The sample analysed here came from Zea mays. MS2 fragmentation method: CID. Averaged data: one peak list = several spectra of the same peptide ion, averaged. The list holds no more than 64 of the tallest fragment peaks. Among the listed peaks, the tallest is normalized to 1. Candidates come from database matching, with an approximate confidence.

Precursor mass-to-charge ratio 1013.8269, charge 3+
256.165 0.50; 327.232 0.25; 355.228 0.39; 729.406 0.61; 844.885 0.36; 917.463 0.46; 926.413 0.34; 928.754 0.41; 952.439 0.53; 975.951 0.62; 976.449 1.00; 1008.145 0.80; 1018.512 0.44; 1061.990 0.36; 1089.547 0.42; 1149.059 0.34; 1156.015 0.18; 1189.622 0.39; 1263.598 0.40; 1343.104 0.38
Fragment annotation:
- y7, 729.406
- y9, 917.463
- y10, 1018.512
- y11, 1089.547
- y25(2+), 1343.104
- y26(3+), 928.754
- y27(3+), 952.439
- b3, 256.165
- b4, 355.228
- b16(2+), 844.885
- b17(2+), 926.413
- b18(2+), 975.951
- b20(2+), 1061.990
- b22(2+), 1156.015
- a4, 327.232
- p-NH3(3+), 1008.145
- b18(2+) M+1, 976.449
First choice: IAAVC(cam)NDASIAHAEHQYVATGMPTEAALK, probability 90%
PTMs: carbamidomethylation on C5 | Calculated mass: 3038.4590 Da | Bonds covered: 9 of 28 | Order taken from the database: I1-A2, C5-Q16, G21-M22, P23-K29